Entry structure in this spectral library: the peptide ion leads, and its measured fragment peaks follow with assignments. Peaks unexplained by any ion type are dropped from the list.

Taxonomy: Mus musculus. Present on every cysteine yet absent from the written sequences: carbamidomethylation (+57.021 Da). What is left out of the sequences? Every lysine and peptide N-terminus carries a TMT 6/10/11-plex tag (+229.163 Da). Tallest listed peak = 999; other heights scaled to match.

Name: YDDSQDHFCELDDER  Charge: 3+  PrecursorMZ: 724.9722
110.072[999] = imm H
304.162[673] = y(2)
953.407[573] = b(6)
623.289[381] = b(3)
175.120[256] = y(1)
230.171[236] = tag ion
936.376[192] = y(7)
1083.443[154] = y(8)
508.259[142] = b(2)
419.189[136] = y(3)
393.234[131] = b(1)
710.321[110] = b(4)
120.081[109] = imm F
545.737[106] = b(7)^2
838.380[95] = b(5)
225.099[90] = int DH-CO
290.081[80] = int CE
647.300[72] = y(5)
810.385[66] = a(5)
136.076[62] = imm Y
253.093[62] = int DH
776.345[59] = y(6)
257.140[56] = int HF-CO
365.239[53] = a(1)
287.136[52] = y(2)-NH3
158.093[51] = y(1)-NH3
692.310[41] = b(4)-H2O
285.135[38] = int HF
308.107[37] = int FC
286.151[36] = y(2)-H2O
605.275[34] = b(3)-H2O
437.149[31] = int FCE
1220.499[30] = y(9)
245.077[29] = int DE
468.184[29] = int SQDH
262.086[28] = int CE-CO
1090.465[27] = b(7)
619.272[27] = b(8)^2
133.043[27] = imm C(cam)
Reliability: 99%